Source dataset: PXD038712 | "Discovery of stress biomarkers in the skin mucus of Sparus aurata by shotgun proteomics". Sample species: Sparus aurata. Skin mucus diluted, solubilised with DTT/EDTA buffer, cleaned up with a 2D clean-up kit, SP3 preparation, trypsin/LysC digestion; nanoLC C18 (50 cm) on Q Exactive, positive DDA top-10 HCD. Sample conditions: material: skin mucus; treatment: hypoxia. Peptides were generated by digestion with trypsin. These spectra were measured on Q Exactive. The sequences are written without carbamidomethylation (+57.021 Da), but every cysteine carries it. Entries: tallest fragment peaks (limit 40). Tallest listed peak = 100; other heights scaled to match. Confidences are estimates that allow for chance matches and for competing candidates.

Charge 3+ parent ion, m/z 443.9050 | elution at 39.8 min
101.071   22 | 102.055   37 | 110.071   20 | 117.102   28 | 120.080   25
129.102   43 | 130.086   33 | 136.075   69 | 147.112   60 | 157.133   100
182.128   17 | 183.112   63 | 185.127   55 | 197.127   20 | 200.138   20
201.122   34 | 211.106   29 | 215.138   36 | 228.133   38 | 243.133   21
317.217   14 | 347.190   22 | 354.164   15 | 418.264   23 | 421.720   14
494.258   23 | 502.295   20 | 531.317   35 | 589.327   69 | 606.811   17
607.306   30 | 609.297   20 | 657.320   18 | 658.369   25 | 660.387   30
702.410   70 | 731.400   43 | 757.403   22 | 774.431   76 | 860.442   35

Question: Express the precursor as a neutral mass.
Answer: 1328.693 Da [(m/z − 1.00728) × 3].

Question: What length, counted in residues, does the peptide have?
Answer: 11 residues long.

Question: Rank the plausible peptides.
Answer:
1) VQELEAELRDK (confident, 99%)

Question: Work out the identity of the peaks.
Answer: y1+ +K (147.112) | y4+ +LRD (531.317) | y6+ +AE (731.400) | y7+ +E (860.442) | b2+ +VQ (228.133) | y1-H2O+ (129.102) | y1-NH3+ (130.086) | y7-H2O++ (421.720) | y10-H2O++ (606.811) | y10-NH3++ (607.306) | b2-NH3+ (211.106) | a2+ (200.138) | imm Q (101.071) | imm E (102.055)
Further peaks fit a co-eluting peptide: INELTGIK (2+, m/z 444.26): y3+ (317.217) | y4+ (418.264) | y6+ (660.387) | y7+ (774.431)